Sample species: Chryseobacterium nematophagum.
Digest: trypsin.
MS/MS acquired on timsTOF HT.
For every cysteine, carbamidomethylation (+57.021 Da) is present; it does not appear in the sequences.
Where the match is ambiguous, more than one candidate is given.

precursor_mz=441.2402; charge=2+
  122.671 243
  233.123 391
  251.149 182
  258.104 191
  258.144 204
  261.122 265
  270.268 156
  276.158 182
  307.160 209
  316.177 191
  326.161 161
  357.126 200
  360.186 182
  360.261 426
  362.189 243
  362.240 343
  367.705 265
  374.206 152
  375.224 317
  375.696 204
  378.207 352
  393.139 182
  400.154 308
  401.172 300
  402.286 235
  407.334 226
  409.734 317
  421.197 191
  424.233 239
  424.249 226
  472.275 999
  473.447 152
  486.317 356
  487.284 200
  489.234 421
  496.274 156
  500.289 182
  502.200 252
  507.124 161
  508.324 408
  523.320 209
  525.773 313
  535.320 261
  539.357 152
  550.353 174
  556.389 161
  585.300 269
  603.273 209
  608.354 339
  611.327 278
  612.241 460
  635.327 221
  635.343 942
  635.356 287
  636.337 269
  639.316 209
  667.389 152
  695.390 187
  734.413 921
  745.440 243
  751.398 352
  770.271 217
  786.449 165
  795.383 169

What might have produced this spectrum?
FVYPVEK
Conf.: 0.99
Other candidates: none found

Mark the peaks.
276.158: y2
375.224: y3
472.275: y4
635.343: y5
734.413: y6
367.705: y6^2
258.144: y2-18
489.234: int YPVE

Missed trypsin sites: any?
No, none.

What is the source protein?
Asparagine--tRNA ligase (asnS, A0A3M7TF71), residues 342 to 348.